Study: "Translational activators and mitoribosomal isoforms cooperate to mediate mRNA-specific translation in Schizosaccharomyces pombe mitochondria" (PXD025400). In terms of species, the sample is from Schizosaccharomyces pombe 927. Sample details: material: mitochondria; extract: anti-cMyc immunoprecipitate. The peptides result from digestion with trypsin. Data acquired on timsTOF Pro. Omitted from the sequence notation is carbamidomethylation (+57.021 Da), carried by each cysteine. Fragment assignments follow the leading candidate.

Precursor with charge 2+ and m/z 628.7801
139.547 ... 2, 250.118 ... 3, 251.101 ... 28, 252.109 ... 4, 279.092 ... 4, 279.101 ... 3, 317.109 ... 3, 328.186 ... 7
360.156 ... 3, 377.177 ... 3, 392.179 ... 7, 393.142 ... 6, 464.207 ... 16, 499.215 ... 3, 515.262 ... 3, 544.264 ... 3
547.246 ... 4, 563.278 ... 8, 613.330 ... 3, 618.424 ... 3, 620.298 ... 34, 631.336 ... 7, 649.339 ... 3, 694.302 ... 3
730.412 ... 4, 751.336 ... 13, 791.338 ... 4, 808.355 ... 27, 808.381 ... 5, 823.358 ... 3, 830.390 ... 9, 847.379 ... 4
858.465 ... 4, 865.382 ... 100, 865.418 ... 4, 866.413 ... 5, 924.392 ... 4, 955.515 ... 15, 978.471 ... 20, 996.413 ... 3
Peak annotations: 251.101 a2; 279.101 b2; 360.156 y3-NH3; 377.177 y3; 392.179 b3; 464.207 y4; 563.278 y5; 620.298 y6; 751.336 y7; 791.338 y8-NH3; 808.355 y8; 847.379 y9-H2O; 865.382 y9; 978.471 y10
ID: DYIGGMGVSSDR 99%
PTMs: none; Formula: C51H81N15O20S; Matched intensity: 70%; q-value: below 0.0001; From protein: Glycerol-3-phosphate dehydrogenase, mitochondrial (gut2, O14400); Protein positions: 629-640